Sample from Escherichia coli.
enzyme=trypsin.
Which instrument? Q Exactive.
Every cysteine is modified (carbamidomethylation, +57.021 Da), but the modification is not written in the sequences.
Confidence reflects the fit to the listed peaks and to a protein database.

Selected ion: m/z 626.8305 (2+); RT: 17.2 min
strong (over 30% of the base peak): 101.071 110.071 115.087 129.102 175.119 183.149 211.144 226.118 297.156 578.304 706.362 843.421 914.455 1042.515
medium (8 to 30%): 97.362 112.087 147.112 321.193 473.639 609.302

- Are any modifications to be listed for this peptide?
  None.

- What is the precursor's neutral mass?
  1251.646 Da; that is (m/z − 1.00728) times 2.

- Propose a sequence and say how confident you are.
  * LPQAHQQQFR: 99%

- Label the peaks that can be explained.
  y1 175.119
y4 578.304
y5 706.362
y6 843.421
y7 914.455
y8 1042.515
b2 211.144
b3-H2O 321.193
a2 183.149
int(PQ) 226.118
int(PQA) 297.156
imm. Q 101.071
imm. H 110.071
imm. R-NH3 112.087